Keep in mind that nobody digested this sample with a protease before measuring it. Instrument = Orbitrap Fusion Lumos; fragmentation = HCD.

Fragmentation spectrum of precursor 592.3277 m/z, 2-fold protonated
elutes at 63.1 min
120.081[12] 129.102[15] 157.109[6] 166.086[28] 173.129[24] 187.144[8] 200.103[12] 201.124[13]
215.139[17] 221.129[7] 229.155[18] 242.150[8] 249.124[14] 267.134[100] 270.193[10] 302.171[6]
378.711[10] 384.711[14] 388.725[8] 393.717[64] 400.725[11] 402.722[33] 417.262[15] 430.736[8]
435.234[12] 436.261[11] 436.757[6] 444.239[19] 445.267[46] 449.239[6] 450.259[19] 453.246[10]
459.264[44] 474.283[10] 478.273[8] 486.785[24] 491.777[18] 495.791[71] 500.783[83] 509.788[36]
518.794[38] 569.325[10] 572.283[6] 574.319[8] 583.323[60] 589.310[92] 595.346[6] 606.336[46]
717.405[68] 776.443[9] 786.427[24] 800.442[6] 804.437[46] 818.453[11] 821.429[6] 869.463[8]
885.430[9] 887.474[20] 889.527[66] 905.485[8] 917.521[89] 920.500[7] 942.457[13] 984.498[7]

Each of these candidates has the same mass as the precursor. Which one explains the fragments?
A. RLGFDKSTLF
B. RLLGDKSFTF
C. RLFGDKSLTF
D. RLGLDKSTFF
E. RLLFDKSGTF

The peptide is RLFGDKSLTF (C).

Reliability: 99%
Explained peaks:
| m/z | ion |
|---|---|
| 120.081 | F immonium |
| 166.086 | y1 |
| 173.129 | internal-SL-CO |
| 187.144 | internal-LT-CO |
| 201.124 | internal-SL |
| 215.139 | internal-LT |
| 249.124 | y2-H2O |
| 267.134 | y2 |
| 270.193 | b2 |
| 302.171 | internal-SLT |
| 393.717 | b7-H2O 2+ |
| 402.722 | b7 2+ |
| 417.262 | b3 |
| 449.239 | y4-H2O |
| 450.259 | b8-H2O 2+ |
| 459.264 | b8 2+ |
| 474.283 | b4 |
| 500.783 | b9-H2O 2+ |
| 509.788 | b9 2+ |
| 572.283 | b5-NH3 |
| 583.323 | prec-H2O 2+ |
| 589.310 | b5 |
| 595.346 | y5 |
| 717.405 | b6 |
| 776.443 | a7 |
| 786.427 | b7-H2O |
| 804.437 | b7 |
| 889.527 | a8 |
| 917.521 | b8 |